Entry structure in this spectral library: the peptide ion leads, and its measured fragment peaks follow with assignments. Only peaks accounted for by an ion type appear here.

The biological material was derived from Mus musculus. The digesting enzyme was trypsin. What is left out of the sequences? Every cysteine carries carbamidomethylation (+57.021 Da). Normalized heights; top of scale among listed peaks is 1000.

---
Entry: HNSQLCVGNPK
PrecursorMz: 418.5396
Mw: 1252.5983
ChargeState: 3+
peak_mz: [101.0712, 110.0715, 129.1023, 130.0864, 133.0430, 147.1127, 225.0983, 226.1544, 244.1651, 252.1089, 415.2314, 449.1877, 467.1997, 514.2971, 563.2565, 580.2846, 674.3312]
rel_int: [113, 1000, 774, 238, 562, 493, 214, 144, 704, 308, 460, 149, 642, 599, 115, 278, 489]
label: ["imm(Q)", "imm(H)", "y1-18", "y1-17", "imm(C(cam))", "y1", "b4-18^2", "y2-18", "y2", "b2", "y4", "b4-18", "b4", "y5", "b5-17", "b5", "y6"]
Confidence: very strong, 99%